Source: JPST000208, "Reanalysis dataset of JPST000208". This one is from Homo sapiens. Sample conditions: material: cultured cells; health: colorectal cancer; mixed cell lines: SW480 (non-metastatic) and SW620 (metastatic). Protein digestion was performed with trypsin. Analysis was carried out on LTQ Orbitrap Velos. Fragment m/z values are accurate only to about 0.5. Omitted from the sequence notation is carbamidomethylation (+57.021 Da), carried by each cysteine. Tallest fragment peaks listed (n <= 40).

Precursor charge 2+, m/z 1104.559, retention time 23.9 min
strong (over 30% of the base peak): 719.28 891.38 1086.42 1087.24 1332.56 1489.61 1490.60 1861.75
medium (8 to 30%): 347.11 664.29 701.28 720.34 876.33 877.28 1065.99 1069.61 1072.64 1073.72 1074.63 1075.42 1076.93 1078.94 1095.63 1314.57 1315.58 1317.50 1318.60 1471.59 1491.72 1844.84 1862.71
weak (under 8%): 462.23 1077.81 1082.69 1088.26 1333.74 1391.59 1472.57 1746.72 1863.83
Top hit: VSLQVHPDRVGEGDKEDATR
Certainty: very likely
Mods: none
Theoretical neutral mass: 2207.0931 Da
Cleavages seen: 6 of 19
From protein: DnaJ homolog subfamily C member 9 (DNAJC9, Q8WXX5)
Location: 38-57
Taxon: Homo sapiens
Marked peaks: y3 at 347.11; y4 at 462.23; y6 at 719.28; y8 at 891.38; y12 at 1332.56; b6 at 664.29; b8 at 876.33; b12 at 1317.50; b14 at 1489.61; b16 at 1746.72; b17 at 1861.75; y6-H2O at 701.28; y12-H2O at 1314.57; b14-H2O at 1471.59; b17-NH3 at 1844.84; precursor-H2O++ at 1095.63; y6 isotope at 720.34; b8 isotope at 877.28; b12 isotope at 1318.60; y12 isotope at 1333.74; b14 isotope at 1490.60; b17 isotope at 1862.71